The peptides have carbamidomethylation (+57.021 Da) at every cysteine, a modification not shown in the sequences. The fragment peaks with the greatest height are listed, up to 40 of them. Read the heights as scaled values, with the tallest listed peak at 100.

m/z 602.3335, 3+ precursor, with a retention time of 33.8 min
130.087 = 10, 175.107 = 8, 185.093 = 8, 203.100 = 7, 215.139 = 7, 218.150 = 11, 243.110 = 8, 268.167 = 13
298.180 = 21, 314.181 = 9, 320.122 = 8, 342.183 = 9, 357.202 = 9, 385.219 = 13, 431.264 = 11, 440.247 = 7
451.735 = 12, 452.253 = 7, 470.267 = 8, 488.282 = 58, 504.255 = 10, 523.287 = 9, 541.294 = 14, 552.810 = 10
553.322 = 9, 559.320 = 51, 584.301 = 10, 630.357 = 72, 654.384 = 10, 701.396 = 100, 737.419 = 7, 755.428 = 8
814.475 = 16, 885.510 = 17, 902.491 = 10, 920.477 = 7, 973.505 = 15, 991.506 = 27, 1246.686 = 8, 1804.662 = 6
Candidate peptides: {"TTLTAALTM(+15.99)ALAAAGGGVAK": 0.90}
PTMs: oxidation on M9 | Formula: C77H137N21O26S | Monoisotopic mass: 1803.9764 Da | Precursor mass error: +1.2 ppm | Bond coverage: 9 of 19 | Precursor neutral mass: 1803.979 Da | Order not fixed by the main ion series: L3-M9, G16-V18, A19-K20
Fragment ions:
130.087 = 10 y1-NH3, 175.107 = 8 a2, 185.093 = 8 b2-H2O, 203.100 = 7 b2, 215.139 = 7 int(TL), 218.150 = 11 y2, 243.110 = 8 int(AGGG), 268.167 = 13 unassigned
298.180 = 21 b3-H2O, 314.181 = 9 unassigned, 320.122 = 8 unassigned, 342.183 = 9 unassigned, 357.202 = 9 unassigned, 385.219 = 13 unassigned, 431.264 = 11 y5, 440.247 = 7 unassigned
451.735 = 12 unassigned, 452.253 = 7 unassigned, 470.267 = 8 b5-H2O, 488.282 = 58 y6, 504.255 = 10 unassigned, 523.287 = 9 unassigned, 541.294 = 14 b6-H2O, 552.810 = 10 unassigned
553.322 = 9 unassigned, 559.320 = 51 y7, 584.301 = 10 unassigned, 630.357 = 72 y8, 654.384 = 10 b7-H2O, 701.396 = 100 y9, 737.419 = 7 unassigned, 755.428 = 8 b8-H2O
814.475 = 16 y10, 885.510 = 17 y11, 902.491 = 10 unassigned, 920.477 = 7 b9, 973.505 = 15 b10-H2O, 991.506 = 27 b10, 1246.686 = 8 b13, 1804.662 = 6 unassigned

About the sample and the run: Recorded for this sample: organism: Physcomitrella patens. The peptides come from proteins digested with trypsin. The spectra were recorded on TripleTOF 5600.